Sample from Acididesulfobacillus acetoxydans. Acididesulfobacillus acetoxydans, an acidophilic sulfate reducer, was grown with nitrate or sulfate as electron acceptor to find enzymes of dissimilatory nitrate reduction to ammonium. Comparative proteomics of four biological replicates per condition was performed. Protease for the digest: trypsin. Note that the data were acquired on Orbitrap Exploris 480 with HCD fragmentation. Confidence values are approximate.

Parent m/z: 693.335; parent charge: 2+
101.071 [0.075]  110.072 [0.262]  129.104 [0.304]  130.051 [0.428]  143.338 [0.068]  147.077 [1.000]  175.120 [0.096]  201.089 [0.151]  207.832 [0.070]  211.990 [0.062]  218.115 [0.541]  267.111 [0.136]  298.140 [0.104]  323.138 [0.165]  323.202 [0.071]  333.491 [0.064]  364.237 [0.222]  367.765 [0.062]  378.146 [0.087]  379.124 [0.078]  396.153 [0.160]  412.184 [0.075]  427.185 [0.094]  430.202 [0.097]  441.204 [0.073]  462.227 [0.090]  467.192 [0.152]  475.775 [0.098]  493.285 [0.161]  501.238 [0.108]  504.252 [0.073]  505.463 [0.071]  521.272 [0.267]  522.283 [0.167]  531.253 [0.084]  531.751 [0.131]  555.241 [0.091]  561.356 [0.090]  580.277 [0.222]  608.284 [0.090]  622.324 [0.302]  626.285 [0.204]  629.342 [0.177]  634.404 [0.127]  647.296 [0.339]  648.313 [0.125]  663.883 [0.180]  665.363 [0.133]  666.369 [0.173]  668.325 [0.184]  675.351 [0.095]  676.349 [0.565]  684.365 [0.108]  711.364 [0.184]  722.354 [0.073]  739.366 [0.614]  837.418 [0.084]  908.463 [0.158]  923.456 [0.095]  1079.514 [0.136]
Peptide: APAEEQLPSSSAAQ
Certainty: 90%
PTMs: none
Molecular formula: C57H92N16O24
Matched intensity: 39%
Backbone bonds with an ion: 5 of 13
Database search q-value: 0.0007
Protein: Uncharacterized protein (DEACI_2559, A0A8S0VXN0)
Residues: 105-118
Neutral mass: 1384.655 Da
Order not shown by the fragments: A1-Q6, P8-S9, S10-A12
Ions assigned:
147.077  y1
739.366  b7
218.115  y2
130.051  y1-NH3
647.296  y7
626.285  b6
668.325  PAEEQL internal
201.089  y2-NH3
1079.514  b11-H2O
298.140  PAE internal
923.456  b9
427.185  PAEE internal
555.241  PAEEQ internal
101.071  Q immonium